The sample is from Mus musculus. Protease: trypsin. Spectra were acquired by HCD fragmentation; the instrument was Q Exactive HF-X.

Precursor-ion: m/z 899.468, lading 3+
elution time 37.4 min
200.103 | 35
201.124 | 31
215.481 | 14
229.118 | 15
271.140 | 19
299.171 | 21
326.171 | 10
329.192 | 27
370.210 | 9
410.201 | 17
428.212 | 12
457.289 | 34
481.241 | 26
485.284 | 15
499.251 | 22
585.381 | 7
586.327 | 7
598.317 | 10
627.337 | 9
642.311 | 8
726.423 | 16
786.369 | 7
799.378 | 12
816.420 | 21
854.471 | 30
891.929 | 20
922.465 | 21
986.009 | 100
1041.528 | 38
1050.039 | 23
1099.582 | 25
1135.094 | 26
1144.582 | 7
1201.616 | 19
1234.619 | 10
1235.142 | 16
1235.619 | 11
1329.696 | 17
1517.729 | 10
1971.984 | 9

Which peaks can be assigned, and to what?
m/z 200.103: AQ internal
m/z 201.124: a2
m/z 229.118: b2
m/z 271.140: AQA internal
m/z 299.171: VAQ internal
m/z 326.171: PEV internal
m/z 370.210: VAQA internal
m/z 410.201: b4-H2O
m/z 428.212: b4
m/z 457.289: y4
m/z 481.241: b5-H2O
m/z 499.251: b5
m/z 585.381: y5
m/z 586.327: y10 2+
m/z 598.317: b6
m/z 642.311: PEVTSQ internal
m/z 986.009: y18 2+
m/z 1041.528: y19-NH3 2+
m/z 1050.039: y19 2+
m/z 1099.582: y20 2+
m/z 1135.094: y21 2+
m/z 1329.696: y12

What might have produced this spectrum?
#1 EVAQAVQPEVTSQGTNITEEKPGRK (90%)

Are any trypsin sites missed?
Yes, 1: after R24.

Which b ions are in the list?
b2, b4, b5 and b6.

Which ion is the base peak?
The ion at m/z 986.009 is y18 2+, corresponding to the last 18 residues (PEVTSQGTNITEEKPGRK), charge 2+.

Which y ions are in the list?
y4, y5, y10, y12, y18, y19, y20 and y21.